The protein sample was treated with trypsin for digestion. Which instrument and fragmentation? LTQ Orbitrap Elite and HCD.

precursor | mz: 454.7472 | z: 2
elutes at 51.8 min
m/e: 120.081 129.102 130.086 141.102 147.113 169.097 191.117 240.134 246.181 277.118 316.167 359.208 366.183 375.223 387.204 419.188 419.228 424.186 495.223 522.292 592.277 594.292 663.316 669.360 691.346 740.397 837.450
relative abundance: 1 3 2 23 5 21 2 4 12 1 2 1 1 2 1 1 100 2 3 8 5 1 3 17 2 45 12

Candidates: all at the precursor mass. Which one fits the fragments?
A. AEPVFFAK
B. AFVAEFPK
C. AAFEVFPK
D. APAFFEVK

The answer is D.

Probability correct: 0.99
Peak assignments: 419.228 = y7++, 740.397 = y6, 141.102 = a2, 169.097 = b2, 669.360 = y5, 246.181 = y2, 837.450 = y7, 522.292 = y4, 592.277 = int(PAFFE), 147.113 = y1, 240.134 = b3, 495.223 = int(AFFE), 129.102 = y1-H2O, 663.316 = b6, 316.167 = int(PAF), 691.346 = int(PAFFEV), 130.086 = y1-NH3, 424.186 = int(FFE), 375.223 = y3, 277.118 = int(FE), 387.204 = b4, 120.081 = imm. F, 359.208 = a4, 366.183 = int(AFF)